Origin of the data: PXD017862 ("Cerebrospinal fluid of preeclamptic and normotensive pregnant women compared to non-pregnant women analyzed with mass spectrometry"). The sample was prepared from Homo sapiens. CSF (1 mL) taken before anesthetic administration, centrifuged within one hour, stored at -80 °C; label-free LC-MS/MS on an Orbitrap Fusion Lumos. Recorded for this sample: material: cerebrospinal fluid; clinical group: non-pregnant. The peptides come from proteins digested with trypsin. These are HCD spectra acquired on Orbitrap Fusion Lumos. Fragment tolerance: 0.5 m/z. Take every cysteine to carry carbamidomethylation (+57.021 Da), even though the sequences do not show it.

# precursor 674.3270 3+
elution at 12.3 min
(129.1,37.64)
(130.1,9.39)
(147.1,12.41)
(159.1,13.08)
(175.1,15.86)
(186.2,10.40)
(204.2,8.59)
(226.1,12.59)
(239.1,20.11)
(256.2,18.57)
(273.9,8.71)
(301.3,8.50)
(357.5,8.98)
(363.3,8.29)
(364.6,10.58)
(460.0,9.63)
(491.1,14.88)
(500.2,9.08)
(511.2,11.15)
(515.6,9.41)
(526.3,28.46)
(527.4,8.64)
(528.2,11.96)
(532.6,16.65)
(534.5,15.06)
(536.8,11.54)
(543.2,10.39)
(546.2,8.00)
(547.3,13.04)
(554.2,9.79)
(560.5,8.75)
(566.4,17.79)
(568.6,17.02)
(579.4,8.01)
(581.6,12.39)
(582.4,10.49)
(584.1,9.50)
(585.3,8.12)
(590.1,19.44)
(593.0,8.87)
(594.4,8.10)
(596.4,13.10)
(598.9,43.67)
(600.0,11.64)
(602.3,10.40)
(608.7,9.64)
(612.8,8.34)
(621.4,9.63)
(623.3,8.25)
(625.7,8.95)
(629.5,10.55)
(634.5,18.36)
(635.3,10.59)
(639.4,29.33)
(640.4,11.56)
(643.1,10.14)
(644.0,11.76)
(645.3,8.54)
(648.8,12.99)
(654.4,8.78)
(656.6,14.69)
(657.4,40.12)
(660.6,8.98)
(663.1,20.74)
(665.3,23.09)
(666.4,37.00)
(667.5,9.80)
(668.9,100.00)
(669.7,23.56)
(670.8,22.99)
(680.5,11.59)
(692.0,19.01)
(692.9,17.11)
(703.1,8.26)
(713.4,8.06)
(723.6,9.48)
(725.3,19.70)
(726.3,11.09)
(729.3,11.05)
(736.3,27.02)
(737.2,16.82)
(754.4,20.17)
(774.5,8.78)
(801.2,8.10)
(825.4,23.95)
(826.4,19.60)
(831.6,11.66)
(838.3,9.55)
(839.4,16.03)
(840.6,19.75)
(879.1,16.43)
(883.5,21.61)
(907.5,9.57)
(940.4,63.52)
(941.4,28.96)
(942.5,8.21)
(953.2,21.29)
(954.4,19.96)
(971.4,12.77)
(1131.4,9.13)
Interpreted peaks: b2++ (129.1) | y1 (175.1) | b2-NH3 (239.1) | b2 (256.2) | y3 or b6++ (363.3) | y4 (526.3) | y4 isotope (527.4) | b10++ (598.9) | b11++ (634.5) | y5 (639.4) | y5 isotope (640.4) | y11++ (648.8) | b12++ (692.0) | y12++ (713.4) | b6 (725.3) | b6 isotope (726.3) | y6 (754.4) | y7 (825.4) | b7 (839.4) | y15++ (883.5) | y8 (940.4) | y8 isotope (941.4)
Sequence: VRPNEENNKDADLYTSR (99%)
Monoisotopic mass: 2019.9610 Da
Error: -0.9 ppm
Matched intensity: 31%
Cleavages seen: 10 of 16
Observed mass: 2019.959 Da